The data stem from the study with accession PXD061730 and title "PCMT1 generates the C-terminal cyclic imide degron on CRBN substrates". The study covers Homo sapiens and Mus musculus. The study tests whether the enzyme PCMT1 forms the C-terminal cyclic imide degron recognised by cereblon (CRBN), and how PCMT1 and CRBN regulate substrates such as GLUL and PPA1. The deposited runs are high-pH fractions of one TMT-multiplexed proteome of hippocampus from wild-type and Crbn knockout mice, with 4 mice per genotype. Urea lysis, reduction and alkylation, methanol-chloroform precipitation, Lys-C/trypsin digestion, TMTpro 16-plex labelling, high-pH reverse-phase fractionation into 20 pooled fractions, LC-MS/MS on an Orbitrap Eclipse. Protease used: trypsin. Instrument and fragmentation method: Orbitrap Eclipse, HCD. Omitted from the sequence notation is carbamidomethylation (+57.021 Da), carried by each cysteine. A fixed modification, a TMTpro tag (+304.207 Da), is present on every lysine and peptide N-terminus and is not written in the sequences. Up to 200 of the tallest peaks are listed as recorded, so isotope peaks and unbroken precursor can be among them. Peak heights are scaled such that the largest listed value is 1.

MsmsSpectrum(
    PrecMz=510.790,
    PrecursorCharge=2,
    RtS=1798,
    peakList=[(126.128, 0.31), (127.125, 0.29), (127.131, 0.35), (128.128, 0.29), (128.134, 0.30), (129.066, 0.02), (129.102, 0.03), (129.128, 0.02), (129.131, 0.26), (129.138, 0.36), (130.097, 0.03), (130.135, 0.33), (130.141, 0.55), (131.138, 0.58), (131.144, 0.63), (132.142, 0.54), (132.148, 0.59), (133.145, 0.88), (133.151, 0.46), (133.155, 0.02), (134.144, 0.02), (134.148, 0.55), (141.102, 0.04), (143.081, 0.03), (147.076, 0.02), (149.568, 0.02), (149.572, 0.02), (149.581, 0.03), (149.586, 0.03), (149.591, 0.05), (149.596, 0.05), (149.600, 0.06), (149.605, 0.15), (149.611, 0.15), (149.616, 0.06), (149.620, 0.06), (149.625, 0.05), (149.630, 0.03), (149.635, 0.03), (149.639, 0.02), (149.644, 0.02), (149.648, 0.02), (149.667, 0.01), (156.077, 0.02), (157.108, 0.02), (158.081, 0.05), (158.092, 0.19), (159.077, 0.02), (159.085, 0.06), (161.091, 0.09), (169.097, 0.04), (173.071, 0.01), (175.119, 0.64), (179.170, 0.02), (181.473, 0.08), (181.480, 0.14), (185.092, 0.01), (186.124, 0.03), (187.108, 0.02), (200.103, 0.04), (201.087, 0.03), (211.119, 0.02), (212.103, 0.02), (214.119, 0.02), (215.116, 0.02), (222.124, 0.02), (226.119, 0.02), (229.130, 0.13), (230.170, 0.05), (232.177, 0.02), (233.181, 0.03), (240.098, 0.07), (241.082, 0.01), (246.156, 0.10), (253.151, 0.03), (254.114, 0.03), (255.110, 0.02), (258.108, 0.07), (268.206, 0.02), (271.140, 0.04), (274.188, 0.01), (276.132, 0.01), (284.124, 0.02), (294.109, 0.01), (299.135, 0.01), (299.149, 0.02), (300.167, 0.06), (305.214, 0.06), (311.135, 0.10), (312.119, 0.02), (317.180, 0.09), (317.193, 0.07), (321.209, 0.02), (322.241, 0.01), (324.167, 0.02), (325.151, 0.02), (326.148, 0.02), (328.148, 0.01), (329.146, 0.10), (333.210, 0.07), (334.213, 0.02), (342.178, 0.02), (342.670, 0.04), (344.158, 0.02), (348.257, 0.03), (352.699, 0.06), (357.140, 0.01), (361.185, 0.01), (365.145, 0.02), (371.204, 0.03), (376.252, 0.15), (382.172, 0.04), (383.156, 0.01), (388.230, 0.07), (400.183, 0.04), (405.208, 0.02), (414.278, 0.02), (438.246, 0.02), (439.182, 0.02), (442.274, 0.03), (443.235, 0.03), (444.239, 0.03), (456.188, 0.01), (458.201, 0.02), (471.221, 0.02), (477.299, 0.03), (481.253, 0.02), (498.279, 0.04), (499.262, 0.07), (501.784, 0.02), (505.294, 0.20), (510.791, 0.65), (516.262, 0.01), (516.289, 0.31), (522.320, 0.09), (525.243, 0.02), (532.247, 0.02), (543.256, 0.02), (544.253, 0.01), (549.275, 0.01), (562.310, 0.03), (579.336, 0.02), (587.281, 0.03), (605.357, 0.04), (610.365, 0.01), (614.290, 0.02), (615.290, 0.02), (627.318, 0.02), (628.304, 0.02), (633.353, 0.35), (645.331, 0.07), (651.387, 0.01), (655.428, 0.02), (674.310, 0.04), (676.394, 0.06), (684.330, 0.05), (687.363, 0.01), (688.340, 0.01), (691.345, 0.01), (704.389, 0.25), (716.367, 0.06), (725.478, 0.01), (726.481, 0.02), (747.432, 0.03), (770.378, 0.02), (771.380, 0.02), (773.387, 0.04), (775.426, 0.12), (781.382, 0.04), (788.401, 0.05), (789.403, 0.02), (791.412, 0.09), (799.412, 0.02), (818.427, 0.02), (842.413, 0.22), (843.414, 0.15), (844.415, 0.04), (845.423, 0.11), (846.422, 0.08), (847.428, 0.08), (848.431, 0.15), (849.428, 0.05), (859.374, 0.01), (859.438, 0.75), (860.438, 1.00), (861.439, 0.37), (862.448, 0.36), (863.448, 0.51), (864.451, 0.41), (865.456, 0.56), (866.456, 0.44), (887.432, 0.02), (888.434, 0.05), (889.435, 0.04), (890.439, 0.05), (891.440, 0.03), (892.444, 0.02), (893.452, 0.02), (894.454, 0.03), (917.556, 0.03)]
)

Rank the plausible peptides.
AEQAAAR (confident, 99%)

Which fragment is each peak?
tag reporter (133.145) | precursor++ (510.791) | y1 (175.119) | tag reporter (131.144) | tag reporter (132.148) | tag reporter (131.138) | tag reporter (134.148) | tag reporter (130.141) | tag reporter (132.142) | tag reporter (133.151) | tag reporter (129.138) | tag reporter (127.131) | b3 (633.353) | tag reporter (130.135) | y5 (516.289) | tag reporter (126.128) | tag reporter (128.134) | tag reporter (127.125) | tag reporter (128.128) | tag reporter (129.131) | b4 (704.389) | b2 (505.294) | y1-NH3 (158.092) | b1 (376.252) | y2-NH3 (229.130) | b5 (775.426) | y2 (246.156) | internal EQA-H2O (311.135) | internal EQA (329.146) | y5-NH3 (499.262) | y4 (388.230) | y3 (317.193) | y6 (645.331) | cleaved tag (305.214) | a4 (676.394) | y3-NH3 (300.167) | internal EQAA (400.183) | a3 (605.357) | internal QAA (271.140) | y4-NH3 (371.204) | a2 (477.299) | a1 (348.257) | a5 (747.432) | internal QAAA (342.178) | y1-H2O (157.108) | tag reporter (133.155) | internal AAA (214.119) | y6-NH3 (628.304) | tag reporter (134.144) | y6-H2O (627.318) | precursor-H2O++ (501.784) | tag reporter (129.128) | b4-NH3 (687.363)

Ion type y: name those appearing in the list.
y1, y2, y3, y4, y5 and y6.

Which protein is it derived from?
TATA element modulatory factor (Tmf1, B9EKI3, Mus musculus), residues 726 to 732.

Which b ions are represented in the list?
b1, b2, b3, b4 and b5.